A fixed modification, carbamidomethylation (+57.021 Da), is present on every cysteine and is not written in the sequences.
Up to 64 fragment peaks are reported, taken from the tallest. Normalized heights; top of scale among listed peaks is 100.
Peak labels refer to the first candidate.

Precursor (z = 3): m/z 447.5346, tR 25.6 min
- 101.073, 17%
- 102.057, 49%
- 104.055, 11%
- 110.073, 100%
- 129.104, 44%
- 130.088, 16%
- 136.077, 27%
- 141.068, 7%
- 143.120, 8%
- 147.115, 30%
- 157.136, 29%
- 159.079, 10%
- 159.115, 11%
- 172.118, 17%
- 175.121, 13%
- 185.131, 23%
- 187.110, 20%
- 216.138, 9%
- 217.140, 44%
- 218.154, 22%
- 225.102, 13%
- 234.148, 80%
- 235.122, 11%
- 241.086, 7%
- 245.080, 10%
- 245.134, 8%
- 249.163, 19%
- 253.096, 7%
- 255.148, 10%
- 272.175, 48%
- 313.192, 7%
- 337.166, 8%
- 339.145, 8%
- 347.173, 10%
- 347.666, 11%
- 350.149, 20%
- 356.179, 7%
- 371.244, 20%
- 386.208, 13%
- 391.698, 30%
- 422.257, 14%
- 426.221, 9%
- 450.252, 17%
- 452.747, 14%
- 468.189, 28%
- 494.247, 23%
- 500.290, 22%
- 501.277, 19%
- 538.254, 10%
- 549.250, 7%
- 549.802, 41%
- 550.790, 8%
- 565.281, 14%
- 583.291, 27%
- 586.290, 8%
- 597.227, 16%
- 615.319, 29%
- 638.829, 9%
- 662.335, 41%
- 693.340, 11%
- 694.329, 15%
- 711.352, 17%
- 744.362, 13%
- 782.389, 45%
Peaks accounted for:
y1: 175.121
y2: 272.175
y3: 371.244
y4: 500.290
y5: 615.319
y6: 744.362
b2: 225.102
b3: 339.145
b4: 468.189
y2-NH3: 255.148
imm E: 102.057
imm H: 110.073
Proposed peptides:
1. HSNEEEDEVPR | near certain, 99%
Molecular formula: C53H81N17O24; Precursor mass error: +13.4 ppm; Share of listed intensity explained: 27%; Bonds covered: 9 of 10; Source protein: Probable DNA-directed RNA polymerase subunit delta (rpoE, A0AAW9JTI0); Location: 93-103; Organism: Carnobacterium maltaromaticum; Precursor neutral mass: 1339.582 Da; Residues whose order the peaks leave open: H1-S2

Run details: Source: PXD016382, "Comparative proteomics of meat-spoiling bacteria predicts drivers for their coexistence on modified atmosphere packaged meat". Sample conditions: material: bacterial cells; medium: meat simulation medium; time: exponential growth phase. Proteolysis: trypsin. Data were collected with HCD fragmentation on Q Exactive HF-X.